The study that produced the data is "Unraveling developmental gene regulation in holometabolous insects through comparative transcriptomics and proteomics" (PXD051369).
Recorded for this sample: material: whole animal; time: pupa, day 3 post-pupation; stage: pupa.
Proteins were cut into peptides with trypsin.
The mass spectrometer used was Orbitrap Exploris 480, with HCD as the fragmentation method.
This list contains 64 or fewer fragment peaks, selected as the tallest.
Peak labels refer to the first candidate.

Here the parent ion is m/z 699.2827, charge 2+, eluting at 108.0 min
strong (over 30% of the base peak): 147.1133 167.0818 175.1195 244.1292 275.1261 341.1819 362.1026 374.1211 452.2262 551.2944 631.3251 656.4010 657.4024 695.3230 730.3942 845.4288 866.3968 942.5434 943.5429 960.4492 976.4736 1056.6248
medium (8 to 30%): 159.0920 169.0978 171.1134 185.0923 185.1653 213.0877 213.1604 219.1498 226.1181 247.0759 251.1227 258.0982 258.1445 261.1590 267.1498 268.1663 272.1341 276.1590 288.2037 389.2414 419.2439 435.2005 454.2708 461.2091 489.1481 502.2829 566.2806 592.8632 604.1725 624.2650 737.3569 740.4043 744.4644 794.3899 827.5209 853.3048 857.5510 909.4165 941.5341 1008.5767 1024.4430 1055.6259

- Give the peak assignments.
  175.1195 → y1 +R
288.2037 → y2 +I
419.2439 → y3 +M
566.2806 → y4 +M[Oxidation]
695.3230 → y5 +E
794.3899 → y6 +V
909.4165 → y7 +D
1024.4430 → y8 +D
374.1211 → b3 +[Gln->pyro-Glu]-QMM
489.1481 → b4 +D
604.1725 → b5 +D
502.2829 → y4-CH4SO
631.3251 → y5-CH4SO
730.3942 → y6-CH4SO
960.4492 → y8-CH4SO

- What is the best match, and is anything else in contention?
  [Gln->pyro-Glu]-QMMDDVEM[Oxidation]MIR
Confidence in the match: 0.90
Runners-up: [Gln->pyro-Glu]-QMMDDVEMM[Oxidation]IR (0.10)
The doubt is over which residue is modified.